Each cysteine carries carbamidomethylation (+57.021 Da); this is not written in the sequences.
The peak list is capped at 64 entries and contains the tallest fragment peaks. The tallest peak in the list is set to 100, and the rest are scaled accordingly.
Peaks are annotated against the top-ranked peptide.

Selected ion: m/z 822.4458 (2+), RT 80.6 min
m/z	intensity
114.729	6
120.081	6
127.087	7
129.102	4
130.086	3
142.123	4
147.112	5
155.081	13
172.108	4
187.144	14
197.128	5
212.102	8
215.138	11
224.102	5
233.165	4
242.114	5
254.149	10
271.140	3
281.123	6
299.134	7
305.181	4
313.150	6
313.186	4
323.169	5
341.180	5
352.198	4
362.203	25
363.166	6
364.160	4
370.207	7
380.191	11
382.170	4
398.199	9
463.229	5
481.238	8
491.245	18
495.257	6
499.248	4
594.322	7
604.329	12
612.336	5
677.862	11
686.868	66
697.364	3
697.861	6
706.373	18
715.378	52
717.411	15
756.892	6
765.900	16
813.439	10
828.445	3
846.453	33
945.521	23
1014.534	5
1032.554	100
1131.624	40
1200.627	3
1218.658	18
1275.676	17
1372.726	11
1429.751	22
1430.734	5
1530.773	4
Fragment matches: 147.112 (y1 +K), 305.181 (y3 +GT), 362.203 (y4 +G), 491.245 (y5 +E), 604.329 (y6 +L), 717.411 (y7 +L), 846.453 (y8 +E), 945.521 (y9 +V), 1032.554 (y10 +S), 1131.624 (y11 +V), 1218.658 (y12 +S), 1275.676 (y13 +G), 1372.726 (y14 +P), 686.868 (y14(2+)), 1429.751 (y15 +G), 715.378 (y15(2+)), 765.900 (y16(2+) +T), 215.138 (b2 +IT), 612.336 (b7), 129.102 (y1-H2O), 130.086 (y1-NH3), 828.445 (y8-H2O), 677.862 (y14-H2O(2+)), 706.373 (y15-H2O(2+)), 756.892 (y16-H2O(2+)), 197.128 (b2-H2O), 254.149 (b3-H2O), 495.257 (b6-H2O), 594.322 (b7-H2O), 187.144 (a2), 813.439 (prec-H2O(2+)), 127.087 (int GP-CO), 155.081 (int GP), 212.102 (int GPG), 224.102 (int PGS-H2O), 242.114 (int PGS), 299.134 (int GPGS), 313.150 (int TGPG), 341.180 (int PGSV)
Plausible peptides:
* ITGPGSVSVELLEGGTK (99%)
Modified residues: none
Calculated mass: 1642.8778 Da
Mass error: -0.4 ppm
Intensity explained: 83%
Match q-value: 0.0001
Source protein: Dihydrolipoyl dehydrogenase (AXG93_2015s1160, A0A176W2X0)
Protein positions: 169-185
Organism: Marchantia polymorpha
Precursor neutral mass: 1642.877 Da
Residues whose order the peaks leave open: G15-T16

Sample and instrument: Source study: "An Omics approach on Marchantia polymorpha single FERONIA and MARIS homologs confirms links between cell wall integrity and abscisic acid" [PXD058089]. The sample was obtained from Marchantia polymorpha. The sample: run type: fraction series; material: thallus with rhizoids; pooled conditions: Tak-1, Tak-2, Mpfer-1, Mpmri-1; extract: strong cation exchange fractionation; fraction: SCX fraction 6. Digestion enzyme: trypsin. Peptides were fragmented with HCD and the spectra were recorded on Q Exactive Plus.